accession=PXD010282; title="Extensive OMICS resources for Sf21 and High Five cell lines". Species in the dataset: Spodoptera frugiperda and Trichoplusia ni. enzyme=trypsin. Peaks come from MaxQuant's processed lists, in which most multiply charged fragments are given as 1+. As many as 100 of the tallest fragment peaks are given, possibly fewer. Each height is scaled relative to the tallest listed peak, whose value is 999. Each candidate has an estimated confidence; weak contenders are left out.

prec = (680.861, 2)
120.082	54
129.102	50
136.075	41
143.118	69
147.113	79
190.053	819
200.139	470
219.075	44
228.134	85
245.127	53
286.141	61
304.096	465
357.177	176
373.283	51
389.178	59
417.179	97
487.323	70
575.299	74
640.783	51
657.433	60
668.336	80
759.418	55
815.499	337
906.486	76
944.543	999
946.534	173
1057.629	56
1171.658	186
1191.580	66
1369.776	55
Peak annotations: 129.102 = y1-H2O, 147.113 = y1, 190.053 = b1, 200.139 = internal-NI-CO, 228.134 = internal-NI, 304.096 = b2, 357.177 = internal-NIE, 373.283 = y3, 417.179 = b3, 487.323 = y4, 657.433 = y6, 815.499 = y8, 944.543 = y9, 1057.629 = y10, 1171.658 = y11
Proposed peptide: [+42.0106]-M[+15.9949]NIESAAVNILK (0.99)
Molecular formula: C58H101N15O20S | Monoisotopic mass: 1359.7068 Da | Intensity explained: 80% | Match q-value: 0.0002 | Observed mass: 1359.707 Da | Order not fixed by the main ion series: S5-A6, A7-V8